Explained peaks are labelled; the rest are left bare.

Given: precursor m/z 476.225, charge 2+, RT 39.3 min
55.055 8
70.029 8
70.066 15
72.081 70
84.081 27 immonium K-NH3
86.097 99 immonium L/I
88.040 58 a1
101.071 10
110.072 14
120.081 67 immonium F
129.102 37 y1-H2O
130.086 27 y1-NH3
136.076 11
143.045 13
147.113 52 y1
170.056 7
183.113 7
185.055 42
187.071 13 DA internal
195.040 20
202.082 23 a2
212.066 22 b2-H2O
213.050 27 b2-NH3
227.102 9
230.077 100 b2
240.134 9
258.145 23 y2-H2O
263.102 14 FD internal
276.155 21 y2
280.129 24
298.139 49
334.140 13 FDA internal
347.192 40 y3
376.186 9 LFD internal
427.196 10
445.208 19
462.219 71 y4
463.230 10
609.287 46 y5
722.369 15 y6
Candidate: DNLFDAEK, almost certain
Mods: none; Observed mass: 950.435 Da

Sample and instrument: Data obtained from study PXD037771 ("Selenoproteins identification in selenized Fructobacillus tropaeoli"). This sample is of Fructobacillus tropaeoli origin. enzyme=trypsin. Mass spectrometer: Q Exactive HF. Fragmentation method: HCD.